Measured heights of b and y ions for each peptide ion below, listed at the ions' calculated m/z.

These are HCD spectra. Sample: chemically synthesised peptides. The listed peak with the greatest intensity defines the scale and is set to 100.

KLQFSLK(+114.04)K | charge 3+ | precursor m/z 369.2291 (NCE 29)
m/z:147.113 | intensity:53 | annotation:y1
m/z:185.626 | intensity:7 | annotation:b3(2+)
m/z:242.186 | intensity:36 | annotation:b2
m/z:302.676 | intensity:7 | annotation:b5(2+)
m/z:370.245 | intensity:100 | annotation:b3
m/z:389.251 | intensity:90 | annotation:y2
m/z:502.335 | intensity:37 | annotation:y3
m/z:517.313 | intensity:58 | annotation:b4
m/z:589.367 | intensity:29 | annotation:y4
m/z:604.345 | intensity:22 | annotation:b5
m/z:717.429 | intensity:15 | annotation:b6
m/z:736.435 | intensity:8 | annotation:y5

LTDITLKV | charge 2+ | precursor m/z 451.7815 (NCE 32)
m/z:118.086 | intensity:11 | annotation:y1
m/z:215.139 | intensity:58 | annotation:b2
m/z:246.181 | intensity:100 | annotation:y2
m/z:330.166 | intensity:83 | annotation:b3
m/z:359.265 | intensity:29 | annotation:y3
m/z:393.242 | intensity:2 | annotation:b7(2+)
m/z:443.250 | intensity:11 | annotation:b4
m/z:460.313 | intensity:46 | annotation:y4
m/z:544.298 | intensity:13 | annotation:b5
m/z:573.397 | intensity:30 | annotation:y5
m/z:688.424 | intensity:72 | annotation:y6
m/z:789.472 | intensity:67 | annotation:y7

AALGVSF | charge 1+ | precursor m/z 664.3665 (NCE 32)
m/z:143.081 | intensity:8 | annotation:b2
m/z:166.086 | intensity:15 | annotation:y1
m/z:253.118 | intensity:60 | annotation:y2
m/z:256.166 | intensity:16 | annotation:b3
m/z:313.187 | intensity:100 | annotation:b4
m/z:352.187 | intensity:5 | annotation:y3
m/z:409.208 | intensity:4 | annotation:y4
m/z:412.255 | intensity:19 | annotation:b5
m/z:499.287 | intensity:4 | annotation:b6
m/z:522.292 | intensity:6 | annotation:y5

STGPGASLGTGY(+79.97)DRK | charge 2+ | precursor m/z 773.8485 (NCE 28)
m/z:189.087 | intensity:2 | annotation:b2
m/z:303.214 | intensity:14 | annotation:y2
m/z:400.183 | intensity:1 | annotation:b5
m/z:418.241 | intensity:3 | annotation:y3
m/z:471.220 | intensity:9 | annotation:b6
m/z:538.742 | intensity:3 | annotation:y9(2+)
m/z:558.252 | intensity:4 | annotation:b7
m/z:574.261 | intensity:1 | annotation:y10(2+)
m/z:602.772 | intensity:3 | annotation:y11(2+)
m/z:651.298 | intensity:70 | annotation:y12(2+)
m/z:661.271 | intensity:1 | annotation:y4
m/z:679.809 | intensity:100 | annotation:y13(2+)
m/z:700.796 | intensity:3 | annotation:b14(2+)
m/z:718.292 | intensity:13 | annotation:y5
m/z:730.332 | intensity:9 | annotation:y14(2+)
m/z:819.340 | intensity:12 | annotation:y6
m/z:876.361 | intensity:60 | annotation:y7
m/z:989.445 | intensity:27 | annotation:y8
m/z:1076.477 | intensity:51 | annotation:y9
m/z:1147.514 | intensity:9 | annotation:y10
m/z:1204.536 | intensity:7 | annotation:y11
m/z:1244.483 | intensity:5 | annotation:b13
m/z:1301.589 | intensity:3 | annotation:y12
m/z:1358.610 | intensity:3 | annotation:y13

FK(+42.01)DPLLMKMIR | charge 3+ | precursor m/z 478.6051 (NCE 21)
m/z:175.119 | intensity:1 | annotation:y1
m/z:274.173 | intensity:3 | annotation:y4(2+)
m/z:288.203 | intensity:2 | annotation:y2
m/z:318.181 | intensity:23 | annotation:b2
m/z:339.693 | intensity:7 | annotation:y5(2+)
m/z:396.235 | intensity:5 | annotation:y6(2+)
m/z:419.243 | intensity:9 | annotation:y3
m/z:433.208 | intensity:25 | annotation:b3
m/z:501.304 | intensity:78 | annotation:y8(2+)
m/z:530.261 | intensity:3 | annotation:b4
m/z:547.338 | intensity:12 | annotation:y4
m/z:558.817 | intensity:100 | annotation:y9(2+)
m/z:643.345 | intensity:10 | annotation:b5
m/z:643.870 | intensity:35 | annotation:y10(2+)
m/z:678.379 | intensity:11 | annotation:y5
m/z:756.429 | intensity:8 | annotation:b6
m/z:791.463 | intensity:5 | annotation:y6
m/z:887.470 | intensity:4 | annotation:b7

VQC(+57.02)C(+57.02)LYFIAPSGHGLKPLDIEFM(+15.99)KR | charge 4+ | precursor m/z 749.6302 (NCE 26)
m/z:175.119 | intensity:10 | annotation:y1
m/z:228.134 | intensity:70 | annotation:b2
m/z:388.165 | intensity:17 | annotation:b3
m/z:420.226 | intensity:5 | annotation:y6(2+)
m/z:533.961 | intensity:1 | annotation:y13(3+)
m/z:534.281 | intensity:1 | annotation:y8(2+)
m/z:548.196 | intensity:4 | annotation:b4
m/z:582.808 | intensity:8 | annotation:y9(2+)
m/z:597.318 | intensity:5 | annotation:y4
m/z:614.329 | intensity:52 | annotation:y16(3+)
m/z:638.008 | intensity:36 | annotation:y17(3+)
m/z:646.855 | intensity:3 | annotation:y10(2+)
m/z:661.280 | intensity:8 | annotation:b5
m/z:675.703 | intensity:9 | annotation:y18(3+)
m/z:703.397 | intensity:2 | annotation:y11(2+)
m/z:724.726 | intensity:22 | annotation:y19(3+)
m/z:726.360 | intensity:5 | annotation:y5
m/z:731.908 | intensity:5 | annotation:y12(2+)
m/z:779.080 | intensity:21 | annotation:y20(3+)
m/z:800.437 | intensity:4 | annotation:y13(2+)
m/z:816.775 | intensity:7 | annotation:y21(3+)
m/z:824.343 | intensity:14 | annotation:b6
m/z:828.948 | intensity:5 | annotation:y14(2+)
m/z:839.444 | intensity:9 | annotation:y6
m/z:870.119 | intensity:10 | annotation:y22(3+)
m/z:872.464 | intensity:8 | annotation:y15(2+)
m/z:920.991 | intensity:100 | annotation:y16(2+)
m/z:923.462 | intensity:46 | annotation:y23(3+)
m/z:954.471 | intensity:4 | annotation:y7
m/z:956.509 | intensity:62 | annotation:y17(2+)
m/z:966.148 | intensity:2 | annotation:y24(3+)
m/z:971.411 | intensity:18 | annotation:b7
m/z:1013.051 | intensity:39 | annotation:y18(2+)
m/z:1067.555 | intensity:1 | annotation:y8
m/z:1084.495 | intensity:2 | annotation:b8
m/z:1086.585 | intensity:33 | annotation:y19(2+)
m/z:1155.533 | intensity:3 | annotation:b9
m/z:1164.608 | intensity:11 | annotation:y9
m/z:1168.117 | intensity:21 | annotation:y20(2+)
m/z:1224.659 | intensity:9 | annotation:y21(2+)
m/z:1292.703 | intensity:1 | annotation:y10
m/z:1462.809 | intensity:1 | annotation:y12

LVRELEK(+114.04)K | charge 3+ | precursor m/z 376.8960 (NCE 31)
m/z:147.113 | intensity:40 | annotation:y1
m/z:213.160 | intensity:6 | annotation:b2
m/z:249.655 | intensity:3 | annotation:b4(2+)
m/z:369.261 | intensity:10 | annotation:b3
m/z:389.251 | intensity:30 | annotation:y2
m/z:458.764 | intensity:34 | annotation:y6(2+)
m/z:498.303 | intensity:34 | annotation:b4
m/z:508.298 | intensity:100 | annotation:y7(2+)
m/z:518.293 | intensity:7 | annotation:y3
m/z:611.388 | intensity:14 | annotation:b5
m/z:631.377 | intensity:3 | annotation:y4
m/z:740.430 | intensity:41 | annotation:b6
m/z:760.420 | intensity:3 | annotation:y5